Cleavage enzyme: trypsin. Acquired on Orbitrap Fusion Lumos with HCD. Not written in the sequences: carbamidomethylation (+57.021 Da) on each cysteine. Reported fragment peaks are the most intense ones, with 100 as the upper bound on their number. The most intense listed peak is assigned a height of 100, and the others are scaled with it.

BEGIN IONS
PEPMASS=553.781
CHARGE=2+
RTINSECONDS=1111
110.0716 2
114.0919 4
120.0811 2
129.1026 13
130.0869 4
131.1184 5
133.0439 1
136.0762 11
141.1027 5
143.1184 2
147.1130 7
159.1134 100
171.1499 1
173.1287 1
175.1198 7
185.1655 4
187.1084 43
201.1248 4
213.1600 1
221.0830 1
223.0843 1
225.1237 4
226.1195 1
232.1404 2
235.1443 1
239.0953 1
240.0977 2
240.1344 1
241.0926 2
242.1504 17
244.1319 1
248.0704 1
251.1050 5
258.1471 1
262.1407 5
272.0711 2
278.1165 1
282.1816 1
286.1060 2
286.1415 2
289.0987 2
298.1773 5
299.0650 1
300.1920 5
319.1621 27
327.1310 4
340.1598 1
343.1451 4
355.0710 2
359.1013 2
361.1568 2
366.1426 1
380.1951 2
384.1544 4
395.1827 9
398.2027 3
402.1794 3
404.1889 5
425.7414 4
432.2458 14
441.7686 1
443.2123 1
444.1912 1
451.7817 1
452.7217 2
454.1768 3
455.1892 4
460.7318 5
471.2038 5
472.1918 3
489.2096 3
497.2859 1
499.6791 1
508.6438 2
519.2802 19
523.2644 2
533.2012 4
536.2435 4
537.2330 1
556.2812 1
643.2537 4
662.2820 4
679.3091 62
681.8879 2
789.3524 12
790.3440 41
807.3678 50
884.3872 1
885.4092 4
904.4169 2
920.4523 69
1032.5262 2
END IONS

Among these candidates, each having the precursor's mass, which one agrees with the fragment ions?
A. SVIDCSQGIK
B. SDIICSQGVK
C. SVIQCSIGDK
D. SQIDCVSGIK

(C)

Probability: 0.99
Marked peaks:
m/z 129.1026: y1-H2O+
m/z 130.0869: y1-NH3+
m/z 133.0439: imm C(cam)
m/z 147.1130: y1+
m/z 159.1134: a2+
m/z 173.1287: int(SI-CO)
m/z 185.1655: int(VI-CO)
m/z 187.1084: b2+
m/z 201.1248: int(SI)
m/z 213.1600: int(VI)
m/z 240.1344: int(SIG-H2O)
m/z 242.1504: int(IQ)
m/z 244.1319: y2-H2O+
m/z 248.0704: int(CS)
m/z 258.1471: int(SIG)
m/z 262.1407: y2+
m/z 282.1816: b3-H2O+
m/z 286.1415: int(IGD)
m/z 289.0987: int(QC)
m/z 300.1920: b3+
m/z 319.1621: y3+
m/z 340.1598: y6++
m/z 343.1451: int(CSI-H2O)
m/z 361.1568: int(CSI)
m/z 395.1827: y7-H2O++
m/z 402.1794: int(IQC)
m/z 404.1889: y7++
m/z 432.2458: y4+
m/z 460.7318: y8++
m/z 519.2802: y5+
m/z 662.2820: y6-NH3+
m/z 679.3091: y6+
m/z 789.3524: y7-H2O+
m/z 790.3440: y7-NH3+
m/z 807.3678: y7+
m/z 920.4523: y8+